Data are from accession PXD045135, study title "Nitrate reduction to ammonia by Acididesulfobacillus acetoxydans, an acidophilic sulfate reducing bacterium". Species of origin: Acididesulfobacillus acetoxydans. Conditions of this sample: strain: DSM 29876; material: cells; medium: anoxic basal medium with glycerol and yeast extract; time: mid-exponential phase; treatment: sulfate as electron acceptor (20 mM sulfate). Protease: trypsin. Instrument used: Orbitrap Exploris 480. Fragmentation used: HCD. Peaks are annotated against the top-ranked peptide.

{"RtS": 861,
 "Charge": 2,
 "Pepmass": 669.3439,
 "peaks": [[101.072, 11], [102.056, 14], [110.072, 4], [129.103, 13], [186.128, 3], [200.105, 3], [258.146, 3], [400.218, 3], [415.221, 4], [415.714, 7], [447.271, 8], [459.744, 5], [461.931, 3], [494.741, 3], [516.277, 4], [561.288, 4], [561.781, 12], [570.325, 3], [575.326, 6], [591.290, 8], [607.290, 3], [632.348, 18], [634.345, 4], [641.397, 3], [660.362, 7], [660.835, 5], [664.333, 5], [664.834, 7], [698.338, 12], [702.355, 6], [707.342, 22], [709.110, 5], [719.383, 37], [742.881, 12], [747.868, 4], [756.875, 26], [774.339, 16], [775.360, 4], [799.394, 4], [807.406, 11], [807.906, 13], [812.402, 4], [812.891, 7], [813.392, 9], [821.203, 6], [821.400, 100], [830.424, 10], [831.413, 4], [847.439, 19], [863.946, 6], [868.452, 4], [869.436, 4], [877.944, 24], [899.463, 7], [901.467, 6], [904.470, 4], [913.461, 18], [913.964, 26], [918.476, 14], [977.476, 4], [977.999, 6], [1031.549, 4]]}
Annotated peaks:
575.33 → b5
632.35 → b6 +G
719.38 → b7 +S
904.47 → b9 +NA
129.10 → y1-H2O
702.36 → b7-NH3
101.07 → a1
660.84 → prec-NH3(2+)
102.06 → immonium E
Shortlist: {"QIYAVGSNAESAK": "90%"}
PTMs: none | Elemental formula: C57H92N16O21 | Share of listed intensity explained: 18% | Cleavages seen: 4 of 12 | Protein match: Branched-chain amino acid transport system / permease component (DEACI_1979, A0A8S0VWW6) | Organism: Acididesulfobacillus acetoxydans | Observed mass: 1336.673 Da | Order not shown by the fragments: Q1-V5, N8-A9, E10-K13
Further peaks fit a co-eluting peptide: NGRTETDGRPELSVEIAQSGQSGRK, 4+, precursor 668.84. Ions: y4 447.27, b7 774.34, y8 847.44, y9 918.48